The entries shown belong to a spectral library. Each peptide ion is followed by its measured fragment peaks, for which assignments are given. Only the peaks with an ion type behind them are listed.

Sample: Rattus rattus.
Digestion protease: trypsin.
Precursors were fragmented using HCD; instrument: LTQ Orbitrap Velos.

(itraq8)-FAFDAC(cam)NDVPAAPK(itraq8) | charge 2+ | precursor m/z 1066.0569
133.04; 8 (imm(C(cam))),
169.10; 19 (int PA),
232.08; 5 (int AC(cam)),
240.13; 10 (int PAA),
263.10; 5 (int FD),
275.08; 5 (int C(cam)N),
305.21; 18 (intact tag),
334.14; 10 (int AFD),
347.10; 4 (int DAC(cam)),
390.11; 21 (int C(cam)ND),
424.28; 35 (a1),
451.32; 28 (y1),
452.28; 100 (b1),
461.14; 6 (int DAC(cam)N),
495.32; 12 (a2),
523.31; 46 (b2),
548.37; 74 (y2),
619.41; 8 (y3),
642.39; 12 (a3),
670.38; 14 (b3),
785.41; 46 (b4),
787.50; 11 (y5),
856.45; 13 (b5),
1245.56; 6 (b8)
Probability correct: 99%

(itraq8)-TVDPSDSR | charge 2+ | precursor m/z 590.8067
112.09; 2 (imm(R-17)),
157.10; 1 (int PS-28),
158.09; 5 (y1-17),
175.12; 12 (y1),
185.09; 2 (int PS),
244.14; 2 (y2-18),
245.13; 5 (y2-17),
262.15; 96 (y2),
282.11; 2 (int DPS-18),
300.12; 5 (int DPS),
305.21; 2 (intact tag),
360.15; 2 (y3-17),
377.18; 2 (y3),
387.15; 2 (int PSDS),
406.26; 10 (b1),
477.34; 2 (a2),
487.32; 4 (b2-18),
505.33; 6 (b2),
543.26; 7 (y5-18),
544.24; 7 (y5-17),
561.27; 100 (y5),
581.81; 2 (parent-18(2+)),
602.35; 6 (b3-18),
620.36; 35 (b3),
659.27; 2 (y6-17),
676.30; 2 (y6),
775.36; 2 (y7),
919.48; 4 (b6)
Probability correct: 99%

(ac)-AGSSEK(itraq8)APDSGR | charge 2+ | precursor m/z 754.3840
102.05; 10 (imm(E)),
112.09; 15 (imm(R-17)),
158.09; 49 (y1-17),
171.08; 30 (b2),
175.12; 55 (y1),
215.11; 13 (y2-17),
230.11; 10 (a3),
232.14; 7 (y2),
240.10; 30 (b3-18),
258.11; 14 (b3),
300.12; 10 (int PDS),
302.15; 15 (y3-17),
319.17; 100 (y3),
327.13; 21 (b4-18),
417.17; 8 (y4-17),
514.22; 8 (y5-17),
531.25; 21 (y5),
602.29; 12 (y6)
Probability correct: 99%

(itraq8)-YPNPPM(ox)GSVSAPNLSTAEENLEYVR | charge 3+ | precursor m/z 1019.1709
136.08; 4 (imm(Y)),
175.12; 22 (y1),
184.11; 10 (int PN-28),
200.14; 7 (int NL-28),
201.09; 4 (int AE),
212.10; 53 (int PN),
228.14; 4 (int NL),
245.10; 4 (int PM(ox)),
274.19; 4 (y2),
302.12; 4 (int PM(ox)G),
305.21; 10 (intact tag),
325.19; 11 (int PNL),
342.15; 10 (int PPM(ox)),
357.18; 4 (int ENL),
399.17; 7 (int PPM(ox)G),
406.21; 4 (int PNPP),
437.25; 14 (y3),
440.28; 26 (a1),
468.27; 100 (b1),
486.20; 8 (int PPM(ox)GS),
566.29; 6 (y4),
585.27; 5 (int PPM(ox)GSV),
679.37; 53 (b3),
793.42; 8 (y6),
922.46; 9 (y7),
923.46; 4 (y7 isotope),
1051.51; 6 (y8),
1122.55; 8 (y9),
1223.61; 4 (y10),
1310.62; 5 (y11)
Probability correct: 98%